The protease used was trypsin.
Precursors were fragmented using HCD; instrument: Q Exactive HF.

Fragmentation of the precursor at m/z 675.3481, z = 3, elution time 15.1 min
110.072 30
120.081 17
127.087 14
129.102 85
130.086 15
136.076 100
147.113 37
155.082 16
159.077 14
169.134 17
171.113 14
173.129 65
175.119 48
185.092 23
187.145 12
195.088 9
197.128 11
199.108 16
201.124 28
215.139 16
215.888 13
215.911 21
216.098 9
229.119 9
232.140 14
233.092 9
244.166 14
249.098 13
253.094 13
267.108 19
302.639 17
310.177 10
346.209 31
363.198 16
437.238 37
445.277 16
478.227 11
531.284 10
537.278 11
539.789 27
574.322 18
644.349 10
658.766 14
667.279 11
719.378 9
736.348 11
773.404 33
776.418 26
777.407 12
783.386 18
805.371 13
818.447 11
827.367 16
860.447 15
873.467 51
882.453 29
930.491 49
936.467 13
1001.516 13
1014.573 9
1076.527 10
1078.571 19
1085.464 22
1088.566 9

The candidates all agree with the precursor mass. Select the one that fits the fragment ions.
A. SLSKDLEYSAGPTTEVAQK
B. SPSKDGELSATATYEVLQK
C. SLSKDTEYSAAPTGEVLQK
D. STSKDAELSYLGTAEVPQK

It is A, SLSKDLEYSAGPTTEVAQK.

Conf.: 99%
Peak annotations: 136.08 is immonium Y; 129.10 is y1-H2O; 173.13 is a2; 873.47 is y8; 930.49 is y9; 147.11 is y1; 437.24 is y8++; 773.40 is b7; 346.21 is y3; 201.12 is b2; 776.42 is y7; 574.32 is y5; 445.28 is y4; 155.08 is int. GP; 199.11 is int. PT; 130.09 is y1-NH3; 171.11 is int. VA; 127.09 is int. GP-CO; 936.47 is b8; 1001.52 is y10; 1076.53 is b10-H2O; 531.28 is b5; 1088.57 is y11; 216.10 is int. SAG; 229.12 is int. DL
Further peaks fit a co-eluting peptide: ASNPVVM[Oxidation]VQAYR (2+), giving 159.08 is b2; 175.12 is y1; 537.28 is y4; 783.39 is y6; 882.45 is y7; 1078.57 is y9